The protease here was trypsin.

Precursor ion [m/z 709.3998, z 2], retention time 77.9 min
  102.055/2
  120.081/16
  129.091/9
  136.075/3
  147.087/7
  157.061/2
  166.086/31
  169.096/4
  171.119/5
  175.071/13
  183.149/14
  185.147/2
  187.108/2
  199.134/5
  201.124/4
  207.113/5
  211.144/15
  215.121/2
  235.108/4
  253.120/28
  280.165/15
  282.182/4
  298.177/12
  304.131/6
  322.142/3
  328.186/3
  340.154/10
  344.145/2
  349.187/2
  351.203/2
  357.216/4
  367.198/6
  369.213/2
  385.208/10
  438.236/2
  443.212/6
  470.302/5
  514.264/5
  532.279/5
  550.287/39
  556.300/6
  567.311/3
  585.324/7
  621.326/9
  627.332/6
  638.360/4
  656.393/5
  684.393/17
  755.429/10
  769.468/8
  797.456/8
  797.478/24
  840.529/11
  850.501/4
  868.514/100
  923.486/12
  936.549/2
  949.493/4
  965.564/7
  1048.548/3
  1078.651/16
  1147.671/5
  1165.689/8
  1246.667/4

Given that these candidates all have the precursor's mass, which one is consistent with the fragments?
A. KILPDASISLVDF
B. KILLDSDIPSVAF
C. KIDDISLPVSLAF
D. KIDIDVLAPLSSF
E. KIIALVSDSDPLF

Candidate D, KIDIDVLAPLSSF. b and y ions matched in the spectrum: 1 for A, 1 for B, 3 for C, 14 for D and 2 for E.

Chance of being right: 0.99
Explained peaks: [(166.086, "y1"), (253.120, "y2"), (340.154, "y3"), (550.287, "y5"), (621.326, "y6"), (357.216, "b3"), (470.302, "b4"), (585.324, "b5"), (684.393, "b6"), (797.478, "b7"), (868.514, "b8"), (965.564, "b9"), (1078.651, "b10"), (1165.689, "b11"), (235.108, "y2-H2O"), (322.142, "y3-H2O"), (532.279, "y5-H2O"), (567.311, "b5-H2O"), (850.501, "b8-H2O"), (1147.671, "b11-H2O"), (157.061, "SS-H2O internal"), (169.096, "AP internal"), (175.071, "SS internal"), (183.149, "PL-CO internal"), (201.124, "LS internal"), (211.144, "PL internal"), (280.165, "PLS-H2O internal"), (282.182, "LAP internal"), (298.177, "PLS internal"), (328.186, "IDV internal"), (344.145, "DID internal"), (369.213, "APLS internal"), (385.208, "PLSS internal"), (443.212, "DIDV internal"), (120.081, "imm(F)")]